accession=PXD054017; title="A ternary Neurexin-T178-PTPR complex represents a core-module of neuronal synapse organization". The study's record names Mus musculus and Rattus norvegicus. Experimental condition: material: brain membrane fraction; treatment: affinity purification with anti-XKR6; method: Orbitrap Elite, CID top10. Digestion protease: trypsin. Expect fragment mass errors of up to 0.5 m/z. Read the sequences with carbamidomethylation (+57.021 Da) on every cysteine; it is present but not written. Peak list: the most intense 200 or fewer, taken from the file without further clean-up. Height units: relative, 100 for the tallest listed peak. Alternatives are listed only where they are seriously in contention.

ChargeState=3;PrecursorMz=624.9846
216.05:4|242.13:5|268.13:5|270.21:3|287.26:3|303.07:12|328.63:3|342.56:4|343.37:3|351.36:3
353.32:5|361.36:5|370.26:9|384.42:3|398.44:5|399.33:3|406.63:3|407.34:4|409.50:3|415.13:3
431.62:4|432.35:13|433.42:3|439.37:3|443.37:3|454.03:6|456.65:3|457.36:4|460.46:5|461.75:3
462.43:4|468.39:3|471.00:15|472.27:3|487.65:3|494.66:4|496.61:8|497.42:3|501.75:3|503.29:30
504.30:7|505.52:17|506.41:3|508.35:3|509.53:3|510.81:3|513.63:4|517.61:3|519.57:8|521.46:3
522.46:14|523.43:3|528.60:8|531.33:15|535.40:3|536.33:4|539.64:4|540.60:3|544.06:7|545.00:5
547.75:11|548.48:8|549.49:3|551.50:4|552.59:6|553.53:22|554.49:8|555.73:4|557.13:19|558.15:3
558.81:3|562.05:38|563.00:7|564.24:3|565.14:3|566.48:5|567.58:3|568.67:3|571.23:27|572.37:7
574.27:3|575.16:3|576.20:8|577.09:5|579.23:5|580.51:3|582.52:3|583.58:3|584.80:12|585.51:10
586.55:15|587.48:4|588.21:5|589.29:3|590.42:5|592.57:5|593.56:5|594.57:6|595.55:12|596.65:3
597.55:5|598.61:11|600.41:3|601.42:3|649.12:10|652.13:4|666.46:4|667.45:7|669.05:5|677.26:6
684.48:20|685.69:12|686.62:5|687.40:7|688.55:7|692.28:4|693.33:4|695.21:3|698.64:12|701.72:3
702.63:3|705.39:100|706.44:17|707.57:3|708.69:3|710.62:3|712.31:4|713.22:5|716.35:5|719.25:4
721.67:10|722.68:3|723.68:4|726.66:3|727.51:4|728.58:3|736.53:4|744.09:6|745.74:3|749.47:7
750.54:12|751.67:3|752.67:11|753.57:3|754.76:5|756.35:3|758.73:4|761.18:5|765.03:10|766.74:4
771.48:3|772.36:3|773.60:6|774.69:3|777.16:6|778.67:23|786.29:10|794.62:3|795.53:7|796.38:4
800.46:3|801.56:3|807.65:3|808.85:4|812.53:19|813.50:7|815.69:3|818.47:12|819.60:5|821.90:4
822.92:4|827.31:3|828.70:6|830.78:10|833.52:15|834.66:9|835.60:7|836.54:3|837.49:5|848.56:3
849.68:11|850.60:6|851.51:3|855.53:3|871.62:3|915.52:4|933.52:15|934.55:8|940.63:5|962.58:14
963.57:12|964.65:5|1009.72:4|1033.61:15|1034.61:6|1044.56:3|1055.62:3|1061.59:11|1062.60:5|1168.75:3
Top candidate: KQISNLQQS[Formyl]ISDAEQR (highly likely, 90%)
Elemental formula: C76H129N25O30
Theoretical neutral mass: 1871.9337 Da
Backbone bonds with an ion: 10 of 15
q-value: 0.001
Species: Homo sapiens
Measured neutral mass: 1871.932 Da
Identified fragments:
| m/z | ion |
|---|---|
| 705.39 | y6 |
| 503.29 | y4 |
| 684.48 | b6 |
| 812.53 | b7 |
| 706.44 | y6 13C |
| 933.52 | y8 |
| 471.00 | b8 2+ |
| 531.33 | y9 2+ |
| 522.46 | y9-H2O 2+ |
| 432.35 | y3 |
| 818.47 | y7 |
| 584.80 | b10 2+ |
| 595.55 | y10 2+ |
| 1061.59 | y9 |
| 752.67 | y13 2+ |
| 786.29 | b14 2+ |
| 721.67 | b13 2+ |
| 370.26 | b3 |
| 528.60 | b9 2+ |
| 934.55 | y8 13C |
| 519.57 | b9-H2O 2+ |
| 504.30 | y4 13C |
| 813.50 | b7 13C |
| 1062.60 | y9 13C |
| 940.63 | b8 |
| 819.60 | y7 13C |
| 457.36 | b4 |
| 433.42 | y3 13C |
| 1168.75 | b10 |
| 1055.62 | b9 |